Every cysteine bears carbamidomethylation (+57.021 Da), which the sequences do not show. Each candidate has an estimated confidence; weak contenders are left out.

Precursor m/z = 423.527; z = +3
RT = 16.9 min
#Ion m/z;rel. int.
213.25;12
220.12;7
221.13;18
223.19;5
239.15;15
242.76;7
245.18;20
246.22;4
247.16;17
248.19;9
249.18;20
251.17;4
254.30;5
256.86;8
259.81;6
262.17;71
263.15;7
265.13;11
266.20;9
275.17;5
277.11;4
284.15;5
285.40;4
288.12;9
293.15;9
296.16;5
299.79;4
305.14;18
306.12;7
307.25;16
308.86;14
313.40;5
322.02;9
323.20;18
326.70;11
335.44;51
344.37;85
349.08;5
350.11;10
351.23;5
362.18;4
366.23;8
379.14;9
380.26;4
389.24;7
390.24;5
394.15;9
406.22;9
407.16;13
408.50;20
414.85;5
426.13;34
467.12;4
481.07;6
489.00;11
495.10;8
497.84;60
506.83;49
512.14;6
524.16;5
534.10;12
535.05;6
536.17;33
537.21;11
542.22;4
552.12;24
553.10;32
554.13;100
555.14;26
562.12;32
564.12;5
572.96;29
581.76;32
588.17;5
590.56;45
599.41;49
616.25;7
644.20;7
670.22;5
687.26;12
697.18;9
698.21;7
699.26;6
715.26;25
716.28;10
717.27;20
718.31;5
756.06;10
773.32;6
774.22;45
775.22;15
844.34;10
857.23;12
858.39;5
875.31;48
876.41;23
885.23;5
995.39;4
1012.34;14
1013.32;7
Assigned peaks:
262.17 → y2 +SR
213.25 → y3++ +Y
554.13 → y4 +E
717.27 → y5 +Y
774.22 → y6 +G
875.31 → y7 +T
1012.34 → y8 +H
506.83 → y8++
599.41 → y10++ +GQ
394.15 → b4
552.12 → b6 +TG
715.26 → b7 +Y
844.34 → b8 +E
407.16 → y3-H2O
239.15 → b5-H2O++ or b3-H2O
555.14 → y4 M+1
716.28 → b7 M+1
718.31 → y5 M+1
775.22 → y6 M+1
876.41 → y7 M+1
1013.32 → y8 M+1
What it could be: {"AGQHTGYEYSR": "99%"}
Monoisotopic mass: 1267.5582 Da | Source protein: Cystathionine gamma-lyase (mccB, O05394)

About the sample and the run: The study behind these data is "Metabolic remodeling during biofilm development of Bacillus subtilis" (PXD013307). Sample from Bacillus subtilis subsp. subtilis NCIB 3610 = ATCC 6051 = DSM 10. Experimental condition: strain: NCIB 3610; material: pellicle biofilm cells; time: 28 h. Cleavage enzyme: trypsin. Acquired with HCD fragmentation. Low-resolution MS/MS; allow 0.5 m/z on fragment masses.